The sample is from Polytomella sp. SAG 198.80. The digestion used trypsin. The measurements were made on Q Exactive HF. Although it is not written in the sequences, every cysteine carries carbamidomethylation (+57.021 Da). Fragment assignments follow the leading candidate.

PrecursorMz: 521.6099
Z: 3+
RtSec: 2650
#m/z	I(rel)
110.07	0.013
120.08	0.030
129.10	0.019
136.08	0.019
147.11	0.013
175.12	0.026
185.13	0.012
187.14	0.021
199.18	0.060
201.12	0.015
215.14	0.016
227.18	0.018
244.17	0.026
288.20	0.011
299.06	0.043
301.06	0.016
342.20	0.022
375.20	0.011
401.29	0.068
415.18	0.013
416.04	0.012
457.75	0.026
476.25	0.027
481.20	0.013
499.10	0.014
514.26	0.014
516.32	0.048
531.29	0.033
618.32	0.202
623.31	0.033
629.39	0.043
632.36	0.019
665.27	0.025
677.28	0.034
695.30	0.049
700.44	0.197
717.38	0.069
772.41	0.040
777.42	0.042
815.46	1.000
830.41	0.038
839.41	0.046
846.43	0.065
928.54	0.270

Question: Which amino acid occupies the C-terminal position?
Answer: Arginine (R)

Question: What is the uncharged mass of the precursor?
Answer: In daltons, 1561.808, from (m/z − 1.00728) × 3.

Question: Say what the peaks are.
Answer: 175.12 = y1 +R, 288.20 = y2 +I, 531.29 = y4 +EN, 618.32 = y5 +S, 215.14 = b2 +TL, 476.25 = b4 +FN, 717.38 = b6 +LQ, 846.43 = b7 +E, 514.26 = y4-NH3, 187.14 = a2, 120.08 = Imm-F

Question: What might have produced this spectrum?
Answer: TLFNLQEVSENIR
Confidence: 99%

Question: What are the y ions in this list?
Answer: y1, y2, y4 and y5.

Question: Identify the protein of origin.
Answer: 4-hydroxy-3-methylbut-2-en-1-yl diphosphate synthase (ferredoxin), chloroplastic (PPAR00522_LOCUS323, A0A7S0ULX5, Polytomella parva), residues 613 to 625.

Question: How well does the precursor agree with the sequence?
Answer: With a calculated m/z of 521.6106, the error comes to -1.4 ppm.

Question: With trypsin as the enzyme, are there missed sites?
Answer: Zero missed sites.